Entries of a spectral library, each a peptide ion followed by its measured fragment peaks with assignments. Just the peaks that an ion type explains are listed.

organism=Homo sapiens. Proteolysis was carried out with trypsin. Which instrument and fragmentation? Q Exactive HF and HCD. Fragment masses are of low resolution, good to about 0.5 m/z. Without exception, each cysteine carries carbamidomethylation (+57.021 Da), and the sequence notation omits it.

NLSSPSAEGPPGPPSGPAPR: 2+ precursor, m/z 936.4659
200.15 426 a2
228.13 321 b2
272.19 235 y2
287.22 137 a3
297.13 146 b3-H2O
385.11 172 b4-NH3
497.36 125 y5
515.30 470 y11(2+)
778.47 326 y8
835.56 274 y9
932.46 331 y10
1012.52 135 y11-NH3
1029.59 750 y11
1030.48 122 y11 M+1
1086.62 999 y12
1215.73 274 y13
1286.75 124 y14
1470.73 231 y16
Conf.: high